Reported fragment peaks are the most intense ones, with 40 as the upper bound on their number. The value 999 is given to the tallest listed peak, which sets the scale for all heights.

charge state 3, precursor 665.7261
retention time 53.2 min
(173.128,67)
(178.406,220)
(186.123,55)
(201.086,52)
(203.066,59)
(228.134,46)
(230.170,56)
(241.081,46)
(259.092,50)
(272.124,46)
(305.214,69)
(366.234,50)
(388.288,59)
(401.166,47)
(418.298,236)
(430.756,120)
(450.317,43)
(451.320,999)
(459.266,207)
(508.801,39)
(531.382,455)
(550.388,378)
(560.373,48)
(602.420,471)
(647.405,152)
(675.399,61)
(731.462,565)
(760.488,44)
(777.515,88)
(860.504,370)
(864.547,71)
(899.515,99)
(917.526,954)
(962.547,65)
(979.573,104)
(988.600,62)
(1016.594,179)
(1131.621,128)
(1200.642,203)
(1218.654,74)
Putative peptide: (+304.21)-LIAEEGVDSLNVK(+304.21), probability 0.99
Calculated mass: 1994.1545 Da
Intensity explained: 86%
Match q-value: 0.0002
From protein: Mitochondrial proton/calcium exchanger protein (LETM1, O95202)
Species: Homo sapiens
Measured neutral mass: 1994.156 Da
Fragment assignments:
int AE 201.086
int DS 203.066
int LN 228.134
int EE-H2O 241.081
int EE 259.092
int GVD 272.124
cleaved tag 305.214
int EGVD 401.166
b1 418.298
y1 451.320
b2 531.382
y2 550.388
b3 602.420
y3-NH3 647.405
b4 731.462
y4-NH3 760.488
y4 777.515
b5 860.504
y5 864.547
b6-H2O 899.515
b6 917.526
y6-NH3 962.547
y6 979.573
a7 988.600
b7 1016.594
b8 1131.621
b9-H2O 1200.642
b9 1218.654

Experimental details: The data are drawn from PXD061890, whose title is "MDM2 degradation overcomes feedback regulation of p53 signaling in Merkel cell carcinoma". Taxonomy: Homo sapiens. Cleaved with trypsin. Acquisition: HCD on Orbitrap Fusion Lumos.